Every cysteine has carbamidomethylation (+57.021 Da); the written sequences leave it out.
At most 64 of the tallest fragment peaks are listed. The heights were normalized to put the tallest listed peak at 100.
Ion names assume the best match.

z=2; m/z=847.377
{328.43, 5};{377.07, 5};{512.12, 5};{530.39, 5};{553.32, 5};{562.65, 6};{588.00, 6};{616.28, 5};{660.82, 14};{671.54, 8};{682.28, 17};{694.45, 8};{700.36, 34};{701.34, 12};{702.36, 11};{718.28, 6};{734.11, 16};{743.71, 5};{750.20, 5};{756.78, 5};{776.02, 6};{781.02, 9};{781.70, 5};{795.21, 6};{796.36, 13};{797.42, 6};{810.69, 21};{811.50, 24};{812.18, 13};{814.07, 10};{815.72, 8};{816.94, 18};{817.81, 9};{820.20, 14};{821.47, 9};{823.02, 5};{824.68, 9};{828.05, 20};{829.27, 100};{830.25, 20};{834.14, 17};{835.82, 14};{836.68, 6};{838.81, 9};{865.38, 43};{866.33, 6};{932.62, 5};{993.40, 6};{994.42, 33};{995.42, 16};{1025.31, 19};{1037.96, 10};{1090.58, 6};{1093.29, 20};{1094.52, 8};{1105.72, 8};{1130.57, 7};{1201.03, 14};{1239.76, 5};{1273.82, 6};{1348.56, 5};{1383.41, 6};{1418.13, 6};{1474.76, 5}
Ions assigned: y7 865.38 | y8 994.42 | y9 1093.29 | y12 1348.56 | b5 530.39 | b7 700.36 | b8 829.27 | b10 1025.31 | b13 1383.41 | y6-H2O 750.20 | b5-H2O 512.12 | b7-H2O 682.28 | b7 M+1 701.34 | b8 M+1 830.25 | y7 M+1 866.33 | y8 M+1 995.42
Leading candidate: EESPSAVEPVQTEEY (99%)
PTMs: none
Chemical formula: C72H108N16O31
Bonds covered: 7 of 14
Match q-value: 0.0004
Protein match: Translocase of chloroplast (KP509_23G050000, A0A8T2RZP2)
Position in protein: 308-322
Taxon: Ceratopteris richardii
Precursor neutral mass: 1692.739 Da
Residues the ladder does not order: E1-S3, P4-S5, P9-V10, Q11-E13, E14-Y15

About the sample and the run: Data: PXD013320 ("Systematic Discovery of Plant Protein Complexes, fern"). Species sampled: Ceratopteris richardii. Sample details: run type: fraction series; material: frond extract; extract: native extract, size exclusion chromatography. The protein sample was treated with trypsin for digestion. The mass spectrometer was Orbitrap Fusion. Expect fragment mass errors of up to 0.5 m/z.